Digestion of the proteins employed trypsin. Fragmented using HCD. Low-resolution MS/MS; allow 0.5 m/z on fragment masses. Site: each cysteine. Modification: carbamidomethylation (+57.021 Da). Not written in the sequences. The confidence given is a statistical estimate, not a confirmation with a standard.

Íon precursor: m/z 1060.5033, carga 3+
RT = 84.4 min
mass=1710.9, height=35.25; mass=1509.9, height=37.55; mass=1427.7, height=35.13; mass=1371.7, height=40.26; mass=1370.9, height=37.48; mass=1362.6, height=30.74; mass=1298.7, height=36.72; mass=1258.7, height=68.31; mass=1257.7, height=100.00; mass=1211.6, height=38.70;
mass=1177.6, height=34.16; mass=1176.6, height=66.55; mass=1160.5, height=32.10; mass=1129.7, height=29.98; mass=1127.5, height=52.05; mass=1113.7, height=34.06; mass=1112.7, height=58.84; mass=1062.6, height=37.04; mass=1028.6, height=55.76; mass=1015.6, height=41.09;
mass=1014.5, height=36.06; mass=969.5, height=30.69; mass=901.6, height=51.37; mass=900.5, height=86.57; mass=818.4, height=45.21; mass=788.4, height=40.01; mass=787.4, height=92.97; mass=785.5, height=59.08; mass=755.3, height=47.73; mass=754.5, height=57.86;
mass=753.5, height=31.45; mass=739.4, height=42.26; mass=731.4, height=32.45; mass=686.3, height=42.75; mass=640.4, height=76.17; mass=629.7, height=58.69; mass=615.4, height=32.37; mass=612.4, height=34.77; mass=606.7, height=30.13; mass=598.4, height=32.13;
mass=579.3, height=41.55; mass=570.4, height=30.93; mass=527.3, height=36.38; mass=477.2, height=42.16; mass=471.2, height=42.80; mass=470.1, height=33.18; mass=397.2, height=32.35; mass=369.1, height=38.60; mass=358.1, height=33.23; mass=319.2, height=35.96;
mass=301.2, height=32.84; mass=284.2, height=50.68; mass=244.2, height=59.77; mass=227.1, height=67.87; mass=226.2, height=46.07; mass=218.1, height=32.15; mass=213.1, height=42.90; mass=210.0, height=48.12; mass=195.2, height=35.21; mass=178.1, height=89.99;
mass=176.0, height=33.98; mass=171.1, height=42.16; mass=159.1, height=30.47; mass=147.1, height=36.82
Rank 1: KDPEGLFLQDN(deam)IVAEFSVDENGHM(ox)SATAK
ID confidence: uncertain
Other candidates: KDPEGLFLQDNIVAEFSVDENGHM(ox)SATAK with an M+1 precursor (outside chance); KDPEGLFLQDNIVAEFSVDEN(deam)GHM(ox)SATAK (outside chance)
Observed mass: 3178.488 Da
What each peak is under the best match: y1 147.1 | b3(2+) 171.1 | y2 218.1 | b2-H2O 226.2 | b2 244.2 | y3 319.2 | y5 477.2 | b5 527.3 | b6 640.4 | b7 787.4 | b7 isotope 788.4 | y8 818.4 | b8 900.5 | b8 isotope 901.6 | b9 1028.6 | y11 1176.6 | y11 isotope 1177.6 | y13 1362.6 | b12 1371.7